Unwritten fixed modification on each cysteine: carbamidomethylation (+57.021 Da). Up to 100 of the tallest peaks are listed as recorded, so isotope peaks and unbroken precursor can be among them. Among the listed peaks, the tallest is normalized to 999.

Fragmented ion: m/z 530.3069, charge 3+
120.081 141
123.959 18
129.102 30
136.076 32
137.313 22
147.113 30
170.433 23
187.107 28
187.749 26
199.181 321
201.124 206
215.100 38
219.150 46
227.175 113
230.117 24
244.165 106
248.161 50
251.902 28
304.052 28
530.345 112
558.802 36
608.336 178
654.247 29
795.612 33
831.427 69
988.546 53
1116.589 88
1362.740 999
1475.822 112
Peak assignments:
mz,ion
147.113,y1
248.161,y2
988.546,y8
558.802,y9(2+)
608.336,y10(2+)
1362.740,y11
1475.822,y12
227.175,b2
129.102,y1-H2O
199.181,a2
120.081,immonium F
Assignment: LLFVQDLRDLQTK (high)
Modified residues: none | Monoisotopic mass: 1587.8984 Da | Precursor mass error: +0.3 ppm | Bonds covered: 7 of 12 | Observed mass: 1587.899 Da

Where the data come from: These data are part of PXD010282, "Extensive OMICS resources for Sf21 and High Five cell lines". Species in the dataset: Spodoptera frugiperda and Trichoplusia ni. Recorded for this sample: strain: High Five; material: cells; extract: tryptic peptides, high pH reversed-phase prefractionated; method: MaxQuant Andromeda peak list, HCD FTMS. Proteolytic enzyme: trypsin. Where isotope peaks gave a fragment's charge, it was converted to its singly charged m/z.